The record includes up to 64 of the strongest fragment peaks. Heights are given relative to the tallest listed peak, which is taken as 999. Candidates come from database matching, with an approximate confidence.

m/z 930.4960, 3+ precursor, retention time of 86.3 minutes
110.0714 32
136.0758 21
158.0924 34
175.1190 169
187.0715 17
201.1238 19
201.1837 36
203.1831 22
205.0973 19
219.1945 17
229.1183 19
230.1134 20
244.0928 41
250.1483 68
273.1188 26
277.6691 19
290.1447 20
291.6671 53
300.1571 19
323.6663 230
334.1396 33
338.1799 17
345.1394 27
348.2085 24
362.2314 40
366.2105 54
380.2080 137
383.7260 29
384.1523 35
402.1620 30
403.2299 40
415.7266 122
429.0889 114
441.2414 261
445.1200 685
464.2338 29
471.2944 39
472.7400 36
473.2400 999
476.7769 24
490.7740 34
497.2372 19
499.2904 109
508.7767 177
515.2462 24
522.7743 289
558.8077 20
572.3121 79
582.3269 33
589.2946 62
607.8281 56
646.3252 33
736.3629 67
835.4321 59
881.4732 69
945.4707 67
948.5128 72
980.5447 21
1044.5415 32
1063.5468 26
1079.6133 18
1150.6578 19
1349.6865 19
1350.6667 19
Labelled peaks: Imm-H 110.07, y1-NH3 158.09, y1 175.12, internal AD 187.07, internal DI-CO 201.12, internal FG 205.10, internal DI 229.12, internal TQ 230.11, internal QD 244.09, b2++ 250.15, y2-NH3 273.12, y2 290.14, internal LAD 300.16, b3++ 323.67, internal FGE 334.14, internal TQD 345.14, b1 362.23, b4++ 380.21, internal GTQD 402.16, y3 403.23, b5++ 415.73, b6-H2O++ 464.23, a2 471.29, b6++ 473.24, b2 499.29, y4-NH3 515.25, b7++ 522.77, b8++ 572.31, b3-CH4SO 582.33, y5 589.29, b9++ 607.83, b3 646.33, y6 736.36, y7 835.43, b6-CH4SO 881.47, b6 945.47, y8 948.51, b7-CH4SO 980.54, b7 1044.54, y9 1063.55, b8-CH4SO 1079.61, b9-CH4SO 1150.66, y12 1349.69
Top hit: (itraq8)-GHM(ox)LADVVAIIGTQDIVFGEIDR
Certainty: almost certain
Formula: C116[13C]7H201N32[15N]O38S; Calculated monoisotopic mass: 2788.4736 Da; Backbone bonds with an ion: 18 of 22; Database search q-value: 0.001; Protein: NADH dehydrogenase [ubiquinone] iron-sulfur protein 2, mitochondrial (Ndufs2, Q641Y2); Observed mass: 2788.466 Da; Order taken from the database: G12-Q14, G19-E20

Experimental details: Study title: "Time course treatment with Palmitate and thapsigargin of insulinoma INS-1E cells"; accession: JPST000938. Biological source: Rattus rattus. The sample: material: INS-1E insulinoma cells; strain: INS-1E. The digest was prepared with trypsin. For these measurements the instrument was LTQ Orbitrap Velos and fragmentation was done by HCD.